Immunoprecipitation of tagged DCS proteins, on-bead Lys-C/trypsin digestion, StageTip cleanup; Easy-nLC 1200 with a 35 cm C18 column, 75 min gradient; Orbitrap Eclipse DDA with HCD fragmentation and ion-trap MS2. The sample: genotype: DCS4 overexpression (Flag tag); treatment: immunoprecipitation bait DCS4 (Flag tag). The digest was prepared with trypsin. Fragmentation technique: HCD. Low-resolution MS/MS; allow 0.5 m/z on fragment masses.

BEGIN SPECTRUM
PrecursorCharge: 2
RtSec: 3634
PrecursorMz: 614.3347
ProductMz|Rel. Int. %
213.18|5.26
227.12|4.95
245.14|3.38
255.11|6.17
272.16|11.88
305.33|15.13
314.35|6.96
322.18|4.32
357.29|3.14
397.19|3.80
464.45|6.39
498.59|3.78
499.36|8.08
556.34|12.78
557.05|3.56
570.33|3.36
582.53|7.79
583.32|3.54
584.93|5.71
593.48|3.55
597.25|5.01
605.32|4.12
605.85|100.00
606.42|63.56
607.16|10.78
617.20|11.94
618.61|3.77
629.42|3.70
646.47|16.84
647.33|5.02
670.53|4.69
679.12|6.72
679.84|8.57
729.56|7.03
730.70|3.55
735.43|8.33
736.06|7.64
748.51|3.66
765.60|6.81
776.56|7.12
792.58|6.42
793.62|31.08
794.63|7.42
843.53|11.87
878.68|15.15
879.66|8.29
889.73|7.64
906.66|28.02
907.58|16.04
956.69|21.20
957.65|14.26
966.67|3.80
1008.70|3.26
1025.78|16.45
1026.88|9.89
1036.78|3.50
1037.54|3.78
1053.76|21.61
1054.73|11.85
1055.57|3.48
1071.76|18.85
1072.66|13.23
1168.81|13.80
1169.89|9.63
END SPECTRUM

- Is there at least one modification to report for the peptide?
  None to report.

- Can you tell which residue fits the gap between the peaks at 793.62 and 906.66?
  The two peaks differ by 113.04; this matches leucine or isoleucine (L/I), residue mass 113.08.

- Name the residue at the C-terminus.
  That is arginine (R).

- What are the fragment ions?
  - 322.18: y(2) +FR
- 582.53: y(4) +FI
- 729.56: y(5) +F
- 843.53: y(6) +N
- 956.69: y(7) +L
- 1071.76: y(8) +D
- 272.16: b(2) +RD
- 499.36: b(4) +LN
- 646.47: b(5) +F
- 793.62: b(6) +F
- 906.66: b(7) +I
- 1053.76: b(8) +F
- 305.33: y(2)-NH3
- 255.11: b(2)-NH3
- 629.42: b(5)-NH3
- 776.56: b(6)-NH3
- 889.73: b(7)-NH3
- 1036.78: b(8)-NH3
- 357.29: a(3)
- 765.60: a(6)
- 878.68: a(7)
- 1025.78: a(8)
- 647.33: b(5) iso1
- 730.70: y(5) iso1
- 794.63: b(6) iso1
- 907.58: b(7) iso1
- 957.65: y(7) iso1
- 1054.73: b(8) iso1
- 1072.66: y(8) iso1

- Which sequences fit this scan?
  RDLNFFIFR, confident

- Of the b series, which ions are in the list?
  b2, b4, b5, b6, b7 and b8.

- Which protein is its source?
  ATP-dependent RNA helicase DEAH11, chloroplastic (At4g01020, P0CE10), residues 1238 to 1246; the same sequence is also encoded elsewhere (other genes: 7).

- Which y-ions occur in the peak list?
  y2, y4, y5, y6, y7 and y8.

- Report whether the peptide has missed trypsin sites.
  1, located after R1.